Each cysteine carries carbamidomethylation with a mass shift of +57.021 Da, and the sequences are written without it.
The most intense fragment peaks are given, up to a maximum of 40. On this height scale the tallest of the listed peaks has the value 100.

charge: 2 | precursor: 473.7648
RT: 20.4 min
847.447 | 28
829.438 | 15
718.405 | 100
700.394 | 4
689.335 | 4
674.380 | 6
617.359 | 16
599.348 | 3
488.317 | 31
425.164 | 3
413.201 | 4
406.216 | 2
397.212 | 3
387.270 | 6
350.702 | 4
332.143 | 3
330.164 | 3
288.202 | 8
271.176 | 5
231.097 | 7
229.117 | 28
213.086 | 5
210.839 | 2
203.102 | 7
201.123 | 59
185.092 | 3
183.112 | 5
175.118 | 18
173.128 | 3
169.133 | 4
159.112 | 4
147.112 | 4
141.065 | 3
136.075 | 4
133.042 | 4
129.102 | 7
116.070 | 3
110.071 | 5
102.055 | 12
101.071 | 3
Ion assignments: imm(E) 102.06, y1 175.12, a2 201.12, int(ET-CO) 203.10, int(ET-H2O) 213.09, b2 229.12, int(ET) 231.10, y2-NH3 271.18, y2 288.20, b3 330.16, int(TET) 332.14, y6-H2O++ 350.70, y3 387.27, y4 488.32, y5-H2O 599.35, y5 617.36, y6-H2O 700.39, y6 718.41, y7-H2O 829.44, y7 847.45
Plausible peptides:
1) VETETVIR (0.99)
PTMs: none; Chemical formula: C40H71N11O15; Theoretical neutral mass: 945.5131 Da; Precursor mass error: +2.0 ppm; Share of listed intensity explained: 83%; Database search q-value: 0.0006; Neutral mass: 945.515 Da

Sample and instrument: The sample under study is from Actinia fragacea. The enzyme used for digestion was trypsin. What were the spectra measured on? Q Exactive HF.